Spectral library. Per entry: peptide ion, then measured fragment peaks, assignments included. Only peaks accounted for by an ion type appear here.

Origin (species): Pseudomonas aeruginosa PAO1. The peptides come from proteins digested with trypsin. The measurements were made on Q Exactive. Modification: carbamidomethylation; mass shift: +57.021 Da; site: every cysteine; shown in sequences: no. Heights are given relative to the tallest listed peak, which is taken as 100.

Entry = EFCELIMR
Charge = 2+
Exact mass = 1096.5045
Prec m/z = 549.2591
# Ion m/z,relative abundance,annotation
84.045,26,immonium E-H2O
86.097,90,immonium L/I
102.055,22,a1
120.081,70,immonium F
133.043,93,immonium C(cam)
175.119,83,y1
249.124,78,a2
259.108,18,b2-H2O
262.085,7,CE-CO internal
290.080,46,CE internal
306.159,81,y2
403.164,16,CEL internal
411.204,17,y6^2
419.138,66,b3-H2O
419.243,89,y3
532.327,86,y4
643.361,15,y5-H2O
661.369,99,y5
821.400,100,y6
ID confidence: firm, 99%

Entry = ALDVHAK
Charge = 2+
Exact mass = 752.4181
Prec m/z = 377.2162
# Ion m/z,relative abundance,annotation
84.081,2,immonium K-NH3
86.097,68,immonium L/I
110.071,10,immonium H
129.102,2,y1-H2O
130.086,2,y1-NH3
147.113,3,y1
157.134,100,a2
185.128,17,b2
209.104,7,HA internal
218.150,6,y2
227.642,1,y4^2
229.118,2,LD internal
237.134,3,VH internal
285.156,2,y5^2
300.156,5,b3
308.172,3,VHA internal
337.198,3,y3-H2O
341.698,11,y6^2
352.161,21,DVH internal
355.209,16,y3
423.198,13,DVHA internal
454.277,11,y4
536.284,2,b5
551.297,2,y5-H2O
569.304,37,y5
682.388,3,y6
ID confidence: firm, 99%

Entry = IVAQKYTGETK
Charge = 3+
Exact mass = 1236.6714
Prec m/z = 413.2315
# Ion m/z,relative abundance,annotation
86.097,100,immonium L/I
101.071,12,immonium Q
129.102,22,y1-H2O
130.086,3,y1-NH3
136.076,6,immonium Y
147.113,10,y1
185.165,35,a2
213.159,7,b2
248.160,16,y2
468.745,6,y8-H2O^2
469.236,12,y8-NH3^2
513.266,15,y9^2
535.273,10,y5
562.800,11,y10^2
698.335,20,y6
826.435,21,y7
ID confidence: firm, 99%

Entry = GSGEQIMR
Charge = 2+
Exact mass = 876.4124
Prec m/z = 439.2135
# Ion m/z,relative abundance,annotation
84.045,11,immonium E-H2O
86.097,15,immonium L/I
101.071,21,immonium Q
102.055,25,immonium E
104.053,8,immonium M
117.066,80,a2
127.050,19,b2-H2O
145.061,76,b2
158.093,7,y1-NH3
159.077,28,GE-CO internal
175.119,89,y1
184.072,42,b3-H2O
187.071,52,GE internal
202.082,4,b3
214.155,4,QI-CO internal
240.099,4,EQ-H2O internal
242.149,3,QI internal
256.093,3,SGE-H2O internal
258.109,7,EQ internal
274.104,12,SGE internal
274.155,6,y4^2
289.133,9,y2-NH3
303.130,12,a4
306.159,100,y2
313.113,13,b4-H2O
315.130,15,GEQ internal
331.125,8,b4
358.183,8,y6-H2O^2
401.697,8,y7-H2O^2
410.703,8,y7^2
419.244,94,y3
430.210,14,p-H2O^2
529.289,11,y4-H2O
530.279,21,y4-NH3
547.302,95,y4
658.332,8,y5-H2O
676.348,21,y5
733.366,49,y6
ID confidence: firm, 99%